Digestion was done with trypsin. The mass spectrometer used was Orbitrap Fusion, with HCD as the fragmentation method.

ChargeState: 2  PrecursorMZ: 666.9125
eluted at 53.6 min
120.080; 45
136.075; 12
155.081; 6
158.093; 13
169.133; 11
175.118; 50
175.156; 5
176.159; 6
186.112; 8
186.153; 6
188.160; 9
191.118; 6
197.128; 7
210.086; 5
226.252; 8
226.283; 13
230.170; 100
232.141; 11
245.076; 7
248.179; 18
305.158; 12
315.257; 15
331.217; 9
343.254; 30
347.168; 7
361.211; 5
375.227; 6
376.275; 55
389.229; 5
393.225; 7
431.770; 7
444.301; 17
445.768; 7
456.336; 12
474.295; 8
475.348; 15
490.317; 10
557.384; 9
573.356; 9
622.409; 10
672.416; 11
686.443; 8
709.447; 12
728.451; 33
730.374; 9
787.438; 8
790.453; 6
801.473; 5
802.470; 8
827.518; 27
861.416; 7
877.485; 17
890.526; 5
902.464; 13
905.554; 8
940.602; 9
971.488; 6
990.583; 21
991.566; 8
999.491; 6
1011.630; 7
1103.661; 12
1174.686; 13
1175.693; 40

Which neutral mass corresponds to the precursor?
1331.810 Da, from (m/z − 1.00728) × 2.

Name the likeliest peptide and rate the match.
(tmt)-LLSQGVIAFR [0.99]

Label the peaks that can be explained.
120.08 is immonium F, 158.09 is y1-NH3, 175.12 is y1, 230.17 is whole tag, 305.16 is y2-NH3, 315.26 is a1, 343.25 is b1, 393.23 is y3, 456.34 is b2, 728.45 is b5, 790.45 is y7, 827.52 is b6, 877.49 is y8, 940.60 is b7, 990.58 is y9, 1011.63 is b8

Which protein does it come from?
S-phase kinase-associated protein 2 (SKP2, Q13309), residues 155 to 164.